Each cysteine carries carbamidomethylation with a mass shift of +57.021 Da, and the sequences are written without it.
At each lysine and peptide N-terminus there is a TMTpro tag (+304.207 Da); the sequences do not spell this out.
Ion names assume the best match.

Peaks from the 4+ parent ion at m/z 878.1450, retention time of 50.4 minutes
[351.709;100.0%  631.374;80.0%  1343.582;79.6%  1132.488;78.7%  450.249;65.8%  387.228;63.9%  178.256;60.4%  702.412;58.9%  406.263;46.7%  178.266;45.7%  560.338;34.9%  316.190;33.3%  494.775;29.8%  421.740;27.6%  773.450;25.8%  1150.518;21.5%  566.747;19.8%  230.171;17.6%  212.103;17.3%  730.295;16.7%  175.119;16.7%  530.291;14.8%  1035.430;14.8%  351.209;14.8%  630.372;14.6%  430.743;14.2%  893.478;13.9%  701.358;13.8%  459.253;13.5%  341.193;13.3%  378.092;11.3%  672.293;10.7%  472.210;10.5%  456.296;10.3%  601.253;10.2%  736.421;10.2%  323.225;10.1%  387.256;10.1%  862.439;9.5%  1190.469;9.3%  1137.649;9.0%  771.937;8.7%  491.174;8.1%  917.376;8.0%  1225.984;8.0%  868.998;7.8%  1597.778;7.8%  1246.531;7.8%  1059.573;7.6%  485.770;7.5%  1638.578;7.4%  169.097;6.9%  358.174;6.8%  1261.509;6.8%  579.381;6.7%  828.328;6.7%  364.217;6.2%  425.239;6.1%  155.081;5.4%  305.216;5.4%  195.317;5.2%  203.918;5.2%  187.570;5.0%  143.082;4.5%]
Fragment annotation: 175.119 = y1, 472.210 = y3, 601.253 = y4, 730.295 = y5, 1035.430 = y8, 1132.488 = y9, 566.747 = y9++, 1246.531 = y10, 1343.582 = y11, 672.293 = y11++, 917.376 = y15++, 1190.469 = y21++, 1225.984 = y22++, 1261.509 = y23++, 406.263 = b1, 560.338 = b3, 631.374 = b4, 702.412 = b5, 773.450 = b6, 1059.573 = b10, 143.082 = AA internal, 155.081 = PG internal, 212.103 = PN internal, 378.092 = CGC internal, 491.174 = CGCL internal, 305.216 = intact tag
Candidates, best first:
1. TPGAAASGAAAASEDGSCGCLPNPGTFEECHR | 99%
Modified residues: only the fixed ones; Elemental formula: C136[13C]7H222N42[15N]2O53S3; Theoretical neutral mass: 3508.5367 Da; Cleavages seen: 17 of 31; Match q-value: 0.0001; Source protein: Mitochondrial import receptor subunit TOM40 homolog (Tomm40, Q9QYA2); Position in protein: 57-88; Taxon: Mus musculus; Order taken from the database: P2-G3, S7-A9, A12-S17, C18-L21, G25-F27, C30-H31

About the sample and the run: This sample is of Mus musculus origin. The sample: material: heart. The protease here was trypsin. Fragmentation was carried out by HCD, with Orbitrap Fusion Lumos as the instrument.